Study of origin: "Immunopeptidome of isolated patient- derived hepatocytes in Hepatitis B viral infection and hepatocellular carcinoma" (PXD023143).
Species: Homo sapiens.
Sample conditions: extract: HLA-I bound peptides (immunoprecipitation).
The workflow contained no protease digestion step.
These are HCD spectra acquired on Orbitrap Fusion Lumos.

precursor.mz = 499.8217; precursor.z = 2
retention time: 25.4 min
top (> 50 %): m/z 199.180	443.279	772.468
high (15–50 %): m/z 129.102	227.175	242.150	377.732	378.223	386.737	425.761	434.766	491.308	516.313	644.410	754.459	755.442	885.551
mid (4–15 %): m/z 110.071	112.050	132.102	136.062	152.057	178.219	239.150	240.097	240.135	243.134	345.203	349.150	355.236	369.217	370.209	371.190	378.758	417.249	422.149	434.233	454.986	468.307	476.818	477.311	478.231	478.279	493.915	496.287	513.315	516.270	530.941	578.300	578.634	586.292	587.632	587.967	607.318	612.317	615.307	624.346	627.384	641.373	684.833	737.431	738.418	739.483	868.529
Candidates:
* ILQKKQQL | 90%
* LLQKDRLL | 5%
More than one peptide fits the precursor and some of the fragments.
Modified residues: none | Molecular formula: C45H83N13O12 | Calculated monoisotopic mass: 997.6284 Da | Mass error: +0.4 ppm | Intensity explained: 63% | From protein: Ski-like protein (SKIL, P12757) | Species: Homo sapiens | Neutral mass: 997.629 Da | Stretches of unproven order: K5-Q6
Peak identities (first sequence): y1 = 132.102, a2 = 199.180, b2 = 227.175, y2-H2O = 242.150, y2-NH3 = 243.134, b3 = 355.236, y3-H2O = 370.209, y3-NH3 = 371.190, y6-NH3++ = 378.223, y6++ = 386.737, b7-NH3++ = 425.761, y7-NH3++ = 434.766, y7++ = 443.279, parent-NH3++ = 491.308, int(QKKQ) = 513.315, y4 = 516.313, y5-NH3 = 627.384, y5 = 644.410, b6 = 739.483, y6-NH3 = 755.442, y6 = 772.468, y7-NH3 = 868.529, y7 = 885.551